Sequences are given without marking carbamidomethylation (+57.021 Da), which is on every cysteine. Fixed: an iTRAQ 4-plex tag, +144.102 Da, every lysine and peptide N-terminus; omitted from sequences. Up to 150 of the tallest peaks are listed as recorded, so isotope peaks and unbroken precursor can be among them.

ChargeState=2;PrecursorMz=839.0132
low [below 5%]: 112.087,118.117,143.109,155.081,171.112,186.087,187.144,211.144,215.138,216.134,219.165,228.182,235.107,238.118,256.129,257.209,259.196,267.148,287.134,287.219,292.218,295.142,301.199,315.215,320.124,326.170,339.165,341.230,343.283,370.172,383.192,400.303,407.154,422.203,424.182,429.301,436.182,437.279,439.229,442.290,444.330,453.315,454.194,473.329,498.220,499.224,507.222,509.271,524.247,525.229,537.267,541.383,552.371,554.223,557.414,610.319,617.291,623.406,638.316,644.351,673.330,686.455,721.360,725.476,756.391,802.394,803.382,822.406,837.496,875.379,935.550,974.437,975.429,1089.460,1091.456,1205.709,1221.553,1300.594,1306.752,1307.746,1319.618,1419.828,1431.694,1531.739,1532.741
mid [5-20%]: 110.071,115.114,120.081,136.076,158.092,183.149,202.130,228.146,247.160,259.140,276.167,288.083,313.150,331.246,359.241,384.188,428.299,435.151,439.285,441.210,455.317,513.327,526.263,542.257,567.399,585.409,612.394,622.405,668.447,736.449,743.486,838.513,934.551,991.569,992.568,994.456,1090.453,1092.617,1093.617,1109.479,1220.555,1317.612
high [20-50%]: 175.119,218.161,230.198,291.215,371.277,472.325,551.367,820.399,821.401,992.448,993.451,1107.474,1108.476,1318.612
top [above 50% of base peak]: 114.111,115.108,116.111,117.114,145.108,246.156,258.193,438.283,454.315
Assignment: IITLTGPTNAIFK, probability 99%
Intensity explained: 55%
Source protein: Poly(rC)-binding protein 1 (Pcbp1, P60335)
Assigned peaks:
114.111 → reporter
115.108 → reporter
115.114 → reporter
116.111 → reporter
117.114 → reporter
118.117 → reporter M+1
120.081 → Imm-F
145.108 → cleaved tag
230.198 → a1
238.118 → int(TGP-H2O)
256.129 → int(TGP)
258.193 → b1
259.196 → b1 M+1
287.134 → int(TNA)
291.215 → y1
292.218 → y1 M+1
295.142 → int(PTN-H2O)
313.150 → int(PTN)
343.283 → a2
370.172 → int(GPTN)
371.277 → b2
384.188 → int(PTNA)
438.283 → y2
439.285 → y2 M+1
444.330 → a3
454.315 → b3-H2O
455.317 → b3-H2O M+1
472.325 → b3
473.329 → b3 M+1
551.367 → y3
552.371 → y3 M+1
557.414 → a4
567.399 → b4-H2O
585.409 → b4
622.405 → y4
623.406 → y4 M+1
668.447 → b5-H2O
686.455 → b5
736.449 → y5
934.551 → y7
935.550 → y7 M+1
991.569 → y8
992.568 → y8 M+1
1092.617 → y9
1093.617 → y9 M+1
1205.709 → y10
1306.752 → y11
1307.746 → y11 M+1
1419.828 → y12

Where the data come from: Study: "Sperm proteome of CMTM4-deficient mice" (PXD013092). Sampled organism(s): Mus musculus. The sample: material: sperm; itraq mix: Cmtm4 knockout and wild type. The peptides result from digestion with trypsin. The experiment used Q Exactive as its mass spectrometer.